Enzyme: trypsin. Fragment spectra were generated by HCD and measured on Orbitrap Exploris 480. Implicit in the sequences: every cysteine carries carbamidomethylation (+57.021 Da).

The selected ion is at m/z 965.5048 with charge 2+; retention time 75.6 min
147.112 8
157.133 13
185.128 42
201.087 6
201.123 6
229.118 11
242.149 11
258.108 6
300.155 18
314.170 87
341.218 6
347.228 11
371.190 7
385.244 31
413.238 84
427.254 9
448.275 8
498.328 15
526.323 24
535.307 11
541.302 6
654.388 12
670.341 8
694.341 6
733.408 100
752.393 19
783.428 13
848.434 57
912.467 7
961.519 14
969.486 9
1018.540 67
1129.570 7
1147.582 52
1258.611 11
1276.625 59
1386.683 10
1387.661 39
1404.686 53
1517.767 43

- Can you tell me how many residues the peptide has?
  18 amino acid residues.

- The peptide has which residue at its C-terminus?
  Lysine, K.

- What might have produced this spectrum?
  - LAEVIQEEGIDPTSTSLK (firm)

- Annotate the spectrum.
  y7 (733.408), b3 (314.170), b4 (413.238), y10 (1018.540), y12 (1276.625), y8 (848.434), y13 (1404.686), y11 (1147.582), y14 (1517.767), b2 (185.128), y13-NH3 (1387.661), a4 (385.244), b5 (526.323), AEV internal (300.155), a5 (498.328), y9 (961.519), a2 (157.133), b7 (783.428), EV internal (229.118), IQ internal (242.149), y5 (535.307), y12-H2O (1258.611), y3 (347.228), y13-H2O (1386.683), b9 (969.486), y4 (448.275), y1 (147.112), y11-H2O (1129.570), b8 (912.467), IQE internal (371.190), AE internal (201.087), QE internal (258.108), SL internal (201.123), VIQ internal (341.218)

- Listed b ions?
  b2, b3, b4, b5, b7, b8 and b9.

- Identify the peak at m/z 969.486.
  m/z 969.486 is labelled b9, which refers to the first 9 residues (LAEVIQEEG), charge 1+.

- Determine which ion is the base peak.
  m/z: 733.408 | Ion: y7 | Description: the last 7 residues (PTSTSLK), charge 1+